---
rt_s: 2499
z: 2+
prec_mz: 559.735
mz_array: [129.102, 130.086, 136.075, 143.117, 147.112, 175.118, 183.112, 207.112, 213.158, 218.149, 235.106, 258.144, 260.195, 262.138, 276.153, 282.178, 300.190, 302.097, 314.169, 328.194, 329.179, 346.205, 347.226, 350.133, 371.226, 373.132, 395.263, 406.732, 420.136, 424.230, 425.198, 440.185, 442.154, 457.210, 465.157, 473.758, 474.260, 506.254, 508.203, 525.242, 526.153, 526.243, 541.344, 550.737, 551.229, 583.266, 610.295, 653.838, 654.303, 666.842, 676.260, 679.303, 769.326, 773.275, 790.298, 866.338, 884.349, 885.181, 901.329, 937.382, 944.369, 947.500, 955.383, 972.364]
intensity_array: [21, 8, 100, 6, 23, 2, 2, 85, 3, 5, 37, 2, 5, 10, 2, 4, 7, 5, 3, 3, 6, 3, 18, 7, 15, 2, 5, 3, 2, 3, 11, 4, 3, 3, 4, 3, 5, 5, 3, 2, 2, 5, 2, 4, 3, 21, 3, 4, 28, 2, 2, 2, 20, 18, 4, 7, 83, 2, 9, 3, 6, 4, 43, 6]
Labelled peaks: [(147.112, "y1"), (262.138, "y2"), (425.198, "y3"), (526.243, "y4"), (583.266, "y5"), (654.303, "y6"), (769.326, "y7"), (884.349, "y8"), (955.383, "y9"), (235.106, "b2"), (350.133, "b3"), (465.157, "b4"), (972.364, "b9"), (129.102, "y1-18"), (130.086, "y1-17"), (866.338, "y8-18"), (937.382, "y9-18"), (676.260, "b7-18"), (207.112, "a2"), (550.737, "p-18(2+)"), (551.229, "p-17(2+)"), (302.097, "internal ADD"), (373.132, "internal ADDA"), (136.075, "immonium Y")]
Best hit: YADDAGTYDK
Estimated confidence: near certain
Formula: C48H67N11O20 | Backbone bonds with an ion: 9 of 9 | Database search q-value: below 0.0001 | From protein: Cell wall-binding repeat protein (CLOSTASPAR_01069, C0CVR6) | Taxon: [Clostridium] asparagiforme | Precursor neutral mass: 1117.455 Da

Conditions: Experimental condition: material: cell lysate; treatment: vehicle (DMSO); time: 4 h. The digestion used trypsin. Mass spectrometer: Orbitrap Fusion.